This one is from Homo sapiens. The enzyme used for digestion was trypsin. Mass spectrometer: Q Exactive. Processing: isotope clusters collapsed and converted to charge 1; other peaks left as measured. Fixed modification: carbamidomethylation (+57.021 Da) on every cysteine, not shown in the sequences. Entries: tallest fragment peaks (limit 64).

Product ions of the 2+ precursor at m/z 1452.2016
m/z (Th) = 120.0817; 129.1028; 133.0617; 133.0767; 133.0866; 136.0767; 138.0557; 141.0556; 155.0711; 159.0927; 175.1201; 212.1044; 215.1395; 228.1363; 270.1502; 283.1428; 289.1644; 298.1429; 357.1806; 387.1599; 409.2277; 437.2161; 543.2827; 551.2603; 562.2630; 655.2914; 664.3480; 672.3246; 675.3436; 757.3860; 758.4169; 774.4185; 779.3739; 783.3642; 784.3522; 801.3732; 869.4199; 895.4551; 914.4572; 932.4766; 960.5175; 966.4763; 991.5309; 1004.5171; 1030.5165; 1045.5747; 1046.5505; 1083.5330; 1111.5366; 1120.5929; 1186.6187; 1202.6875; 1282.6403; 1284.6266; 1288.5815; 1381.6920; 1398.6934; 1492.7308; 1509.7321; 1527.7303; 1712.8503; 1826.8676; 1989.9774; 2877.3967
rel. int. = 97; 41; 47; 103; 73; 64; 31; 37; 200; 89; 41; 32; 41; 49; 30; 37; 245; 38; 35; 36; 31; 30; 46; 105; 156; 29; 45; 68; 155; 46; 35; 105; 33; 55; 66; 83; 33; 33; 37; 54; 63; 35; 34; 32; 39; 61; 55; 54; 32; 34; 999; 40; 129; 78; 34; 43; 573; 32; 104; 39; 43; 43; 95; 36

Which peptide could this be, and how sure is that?
- DSLNLEEIYNSVQPDPESVVLGTDGGR - very high

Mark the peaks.
| m/z | ion |
|---|---|
| 175.12 | y1 +R |
| 289.16 | y3 +GG |
| 562.26 | y6 +GTD |
| 675.34 | y7 +L |
| 774.42 | y8 +V |
| 960.52 | y10 +SV |
| 1186.62 | y12 +PE |
| 1398.69 | y14 +PD |
| 1712.85 | y17 +SVQ |
| 1989.98 | y19 +YN |
| 543.28 | b5 |
| 672.32 | b6 +E |
| 801.37 | b7 +E |
| 914.46 | b8 +I |
| 387.16 | y4-17 |
| 757.39 | y8-17 |
| 1284.63 | y13-17 |
| 1509.73 | y15-17 |
| 298.14 | b3-18 |
| 655.29 | b6-17 |
| 783.36 | b7-18 |
| 784.35 | b7-17 |
| 228.14 | int. LN |
| 357.18 | int. NLE |
| 136.08 | imm Y |

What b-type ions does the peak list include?
b5, b6, b7 and b8.